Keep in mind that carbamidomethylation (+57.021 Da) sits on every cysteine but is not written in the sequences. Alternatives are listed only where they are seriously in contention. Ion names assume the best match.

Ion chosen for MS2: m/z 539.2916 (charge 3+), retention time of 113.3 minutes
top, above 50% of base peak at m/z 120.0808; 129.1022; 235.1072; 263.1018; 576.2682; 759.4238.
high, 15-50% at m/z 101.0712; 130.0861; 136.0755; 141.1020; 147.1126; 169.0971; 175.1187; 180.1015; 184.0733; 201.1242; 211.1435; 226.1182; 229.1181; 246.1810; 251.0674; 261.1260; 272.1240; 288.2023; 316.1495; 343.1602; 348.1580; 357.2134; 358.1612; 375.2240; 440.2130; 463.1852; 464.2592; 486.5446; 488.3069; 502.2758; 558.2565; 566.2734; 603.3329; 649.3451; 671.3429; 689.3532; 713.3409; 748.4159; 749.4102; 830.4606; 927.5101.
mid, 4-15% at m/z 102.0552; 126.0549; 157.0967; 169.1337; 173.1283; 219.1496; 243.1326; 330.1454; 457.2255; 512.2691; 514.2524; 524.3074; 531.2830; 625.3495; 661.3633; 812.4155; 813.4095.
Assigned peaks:
102.0552 → immonium E
129.1022 → y1-H2O
130.0861 → y1-NH3
147.1126 → y1
226.1182 → PAG internal
246.1810 → y2
261.1260 → b2
272.1240 → GVD internal
316.1495 → SLD internal
330.1454 → b3-H2O
343.1602 → AGVD internal
348.1580 → b3
357.2134 → y3-H2O
358.1612 → DIE internal
375.2240 → y3
440.2130 → PAGVD internal
457.2255 → VDIE internal
463.1852 → M(ox)SLD internal
464.2592 → y9²⁺
488.3069 → y4
512.2691 → b5-CH4SO
558.2565 → b5-H2O
576.2682 → b5
603.3329 → y5
625.3495 → b6-CH4SO
671.3429 → b6-H2O
689.3532 → b6
759.4238 → y7
830.4606 → y8
927.5101 → y9
Top candidate: LM(ox)SLDLPAGVDIEVK
Probability correct: 0.99
Modified residues: oxidation on M2
Calculated mass: 1614.8539 Da
Cleavages seen: 11 of 14
Protein: Small ribosomal subunit protein uS10 domain-containing protein (D9Q98_000673, A0A9D4Z2G3)
Protein positions: 153-167
Observed mass: 1614.853 Da
Order taken from the database: L1-M2, L4-D5, G9-V10

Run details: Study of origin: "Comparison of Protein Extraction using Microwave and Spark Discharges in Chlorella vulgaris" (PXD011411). The sample was taken from Chlorella vulgaris. Sample details: material: whole cells; treatment: spark discharge; extract: pellet; time: directly processed. Digested with trypsin. Fragmentation by HCD; spectra measured on Q Exactive.